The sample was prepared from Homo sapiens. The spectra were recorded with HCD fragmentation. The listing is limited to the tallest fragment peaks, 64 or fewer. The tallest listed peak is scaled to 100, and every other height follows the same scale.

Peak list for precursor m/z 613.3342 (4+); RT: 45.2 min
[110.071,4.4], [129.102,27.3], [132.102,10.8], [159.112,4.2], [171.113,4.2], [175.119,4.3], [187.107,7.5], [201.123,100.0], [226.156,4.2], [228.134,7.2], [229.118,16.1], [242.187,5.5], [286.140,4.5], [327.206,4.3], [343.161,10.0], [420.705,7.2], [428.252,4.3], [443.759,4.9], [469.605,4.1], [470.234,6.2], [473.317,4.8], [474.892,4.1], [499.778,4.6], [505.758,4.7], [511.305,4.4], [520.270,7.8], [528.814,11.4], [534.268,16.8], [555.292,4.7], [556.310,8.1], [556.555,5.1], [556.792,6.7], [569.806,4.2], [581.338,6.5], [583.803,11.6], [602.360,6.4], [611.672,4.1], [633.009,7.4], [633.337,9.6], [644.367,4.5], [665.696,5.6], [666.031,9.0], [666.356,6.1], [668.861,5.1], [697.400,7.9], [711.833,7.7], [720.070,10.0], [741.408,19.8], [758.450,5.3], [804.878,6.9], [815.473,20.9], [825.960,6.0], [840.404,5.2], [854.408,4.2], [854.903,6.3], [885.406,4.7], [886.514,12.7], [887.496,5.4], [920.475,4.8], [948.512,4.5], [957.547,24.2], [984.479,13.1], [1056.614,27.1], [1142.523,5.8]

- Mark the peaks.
  175.119 (y_1); 473.317 (y_4); 602.360 (y_5); 758.450 (y_7); 815.473 (y_8); 886.514 (y_9); 443.759 (y_9++); 957.547 (y_10); 1056.614 (y_11); 528.814 (y_11++); 469.605 (y_14+++); 948.512 (y_18++); 665.696 (y_19+++); 741.408 (y_22+++); 556.310 (y_22++++); 229.118 (b_2); 286.140 (b_3); 343.161 (b_4); 201.123 (a_2); 171.113 (internal LG); 228.134 (internal LGG); 428.252 (internal VEKA); 110.071 (Imm-H); 666.031 (y_19+++ 13C)

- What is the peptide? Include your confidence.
  DLGGLVM(ox)VKDNHVVAAGGVEKAVR, probability 99%